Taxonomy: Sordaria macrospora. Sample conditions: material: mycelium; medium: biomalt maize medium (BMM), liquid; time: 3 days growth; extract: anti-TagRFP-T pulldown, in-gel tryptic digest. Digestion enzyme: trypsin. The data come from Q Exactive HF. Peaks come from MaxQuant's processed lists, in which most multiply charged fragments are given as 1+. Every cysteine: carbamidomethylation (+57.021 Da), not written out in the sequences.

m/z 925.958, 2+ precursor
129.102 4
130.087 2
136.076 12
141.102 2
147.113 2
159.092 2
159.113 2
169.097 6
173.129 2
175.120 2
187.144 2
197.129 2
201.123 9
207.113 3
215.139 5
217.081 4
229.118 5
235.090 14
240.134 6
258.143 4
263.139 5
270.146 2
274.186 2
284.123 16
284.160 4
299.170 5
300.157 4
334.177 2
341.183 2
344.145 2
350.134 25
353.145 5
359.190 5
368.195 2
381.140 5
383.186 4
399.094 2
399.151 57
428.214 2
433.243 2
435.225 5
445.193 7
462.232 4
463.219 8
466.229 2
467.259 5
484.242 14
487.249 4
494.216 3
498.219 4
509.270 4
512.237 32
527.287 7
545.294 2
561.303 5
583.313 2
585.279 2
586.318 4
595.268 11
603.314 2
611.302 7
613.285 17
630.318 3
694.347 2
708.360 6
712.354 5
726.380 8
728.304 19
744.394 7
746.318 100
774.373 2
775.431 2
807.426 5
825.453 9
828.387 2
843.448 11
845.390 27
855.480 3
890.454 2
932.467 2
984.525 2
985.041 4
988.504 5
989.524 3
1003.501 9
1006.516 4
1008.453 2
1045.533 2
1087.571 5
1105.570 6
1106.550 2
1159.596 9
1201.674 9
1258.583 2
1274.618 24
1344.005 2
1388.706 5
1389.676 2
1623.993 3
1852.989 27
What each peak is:
746.318 → y7
399.151 → internal PADD
512.237 → internal PADDL
845.390 → y8
728.304 → y7-H2O
613.285 → internal PADDLT
284.123 → internal PAD
235.090 → y2
136.076 → immonium Y
843.448 → b9
825.453 → b9-H2O
726.380 → b8-H2O
744.394 → b8
445.193 → y4-H2O
527.287 → b6-H2O
240.134 → b3-H2O
1105.570 → b11
988.504 → b10-H2O
359.190 → b4
1087.571 → b11-H2O
1388.706 → b14
299.170 → internal VQA
1006.516 → b10
217.081 → y2-H2O
462.232 → internal QAVY
258.143 → b3
341.183 → b4-H2O
344.145 → internal DDL
545.294 → b6
1008.453 → y9
334.177 → internal AVY
433.243 → internal AVYV
428.214 → b5-H2O
Assignment: GSITSVQAVYVPADDLTD - 0.99
Mods: none
Chemical formula: C80H127N19O31
Calculated monoisotopic mass: 1849.8945 Da
Precursor neutral mass: 1849.901 Da
Cleavage: one end was not made by the enzyme
Stretches of unproven order: G1-I3, S5-V6, Q7-A8, P12-D14, D15-L16, T17-D18